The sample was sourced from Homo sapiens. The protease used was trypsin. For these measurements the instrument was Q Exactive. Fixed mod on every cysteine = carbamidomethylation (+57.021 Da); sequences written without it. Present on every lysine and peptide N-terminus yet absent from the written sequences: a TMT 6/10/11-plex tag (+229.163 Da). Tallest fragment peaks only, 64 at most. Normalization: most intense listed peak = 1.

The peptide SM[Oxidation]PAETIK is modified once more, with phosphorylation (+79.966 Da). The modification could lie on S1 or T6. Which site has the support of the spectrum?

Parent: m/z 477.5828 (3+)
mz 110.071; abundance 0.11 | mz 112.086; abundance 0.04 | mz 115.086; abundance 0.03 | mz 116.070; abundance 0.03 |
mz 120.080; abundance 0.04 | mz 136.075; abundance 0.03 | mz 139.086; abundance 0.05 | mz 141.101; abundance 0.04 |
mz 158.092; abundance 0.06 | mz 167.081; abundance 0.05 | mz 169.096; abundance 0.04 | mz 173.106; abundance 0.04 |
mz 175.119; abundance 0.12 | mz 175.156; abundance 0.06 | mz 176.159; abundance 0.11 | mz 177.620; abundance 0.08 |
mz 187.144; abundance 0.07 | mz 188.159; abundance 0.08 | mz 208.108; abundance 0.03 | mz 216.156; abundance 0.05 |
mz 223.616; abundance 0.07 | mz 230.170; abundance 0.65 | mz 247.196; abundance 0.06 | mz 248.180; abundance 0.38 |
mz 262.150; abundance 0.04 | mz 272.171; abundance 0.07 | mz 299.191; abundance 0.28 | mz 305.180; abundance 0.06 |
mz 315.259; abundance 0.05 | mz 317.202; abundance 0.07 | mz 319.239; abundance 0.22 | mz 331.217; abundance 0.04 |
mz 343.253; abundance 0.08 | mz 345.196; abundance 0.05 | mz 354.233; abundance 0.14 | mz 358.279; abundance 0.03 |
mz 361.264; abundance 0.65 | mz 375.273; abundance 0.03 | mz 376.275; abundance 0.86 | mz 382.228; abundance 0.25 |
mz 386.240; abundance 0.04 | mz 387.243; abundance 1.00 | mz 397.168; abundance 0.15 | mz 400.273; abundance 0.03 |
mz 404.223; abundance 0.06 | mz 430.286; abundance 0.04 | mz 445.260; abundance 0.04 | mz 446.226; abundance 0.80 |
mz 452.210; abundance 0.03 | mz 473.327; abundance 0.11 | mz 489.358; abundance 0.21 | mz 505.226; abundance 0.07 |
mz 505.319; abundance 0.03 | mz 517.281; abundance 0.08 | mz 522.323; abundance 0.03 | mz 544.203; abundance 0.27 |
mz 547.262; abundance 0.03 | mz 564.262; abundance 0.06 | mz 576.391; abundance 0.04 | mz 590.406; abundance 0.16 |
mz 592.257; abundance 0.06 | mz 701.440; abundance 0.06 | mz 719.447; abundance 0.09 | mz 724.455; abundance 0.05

Looking at b1 at 397.168, b2 at 544.203 and y3 at 590.406, the match is with S1, not with T6. The modification sits at S1, so the peptide is S[Phospho]M[Oxidation]PAETIK.

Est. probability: 99%
Ion assignments: 230.17 cleaved tag | 376.28 y1 | 397.17 b1 | 446.23 b2-H3PO4 | 489.36 y2 | 544.20 b2 | 590.41 y3 | 701.44 y4-H2O | 719.45 y4